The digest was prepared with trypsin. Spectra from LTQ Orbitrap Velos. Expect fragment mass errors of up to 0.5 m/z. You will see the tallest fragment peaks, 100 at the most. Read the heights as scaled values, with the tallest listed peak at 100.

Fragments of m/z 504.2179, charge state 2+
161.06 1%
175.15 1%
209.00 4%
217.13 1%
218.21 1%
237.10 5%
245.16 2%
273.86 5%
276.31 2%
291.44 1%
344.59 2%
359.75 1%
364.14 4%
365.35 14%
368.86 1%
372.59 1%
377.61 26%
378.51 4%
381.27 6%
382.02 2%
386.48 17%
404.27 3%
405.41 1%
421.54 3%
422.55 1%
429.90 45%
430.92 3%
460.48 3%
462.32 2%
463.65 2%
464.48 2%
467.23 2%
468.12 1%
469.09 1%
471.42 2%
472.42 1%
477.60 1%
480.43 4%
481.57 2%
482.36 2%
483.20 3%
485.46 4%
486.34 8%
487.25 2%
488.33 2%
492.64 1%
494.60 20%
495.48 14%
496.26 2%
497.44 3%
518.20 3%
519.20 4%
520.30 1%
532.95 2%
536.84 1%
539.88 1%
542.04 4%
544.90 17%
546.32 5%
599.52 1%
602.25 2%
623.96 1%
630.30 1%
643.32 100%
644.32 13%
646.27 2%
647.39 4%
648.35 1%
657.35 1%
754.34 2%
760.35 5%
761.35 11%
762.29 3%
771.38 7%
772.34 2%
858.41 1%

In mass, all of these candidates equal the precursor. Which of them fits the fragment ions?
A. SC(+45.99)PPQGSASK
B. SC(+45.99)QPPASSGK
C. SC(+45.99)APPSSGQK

Answer: B (SC(+45.99)QPPASSGK).

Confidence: very high, 99%
Peak labels: 209.00 is a2, 237.10 is b2, 273.86 is y6++, 365.35 is b3, 386.48 is y8++, 546.32 is y6, 643.32 is y7, 644.32 is y7 13C, 771.38 is y8, 772.34 is y8 13C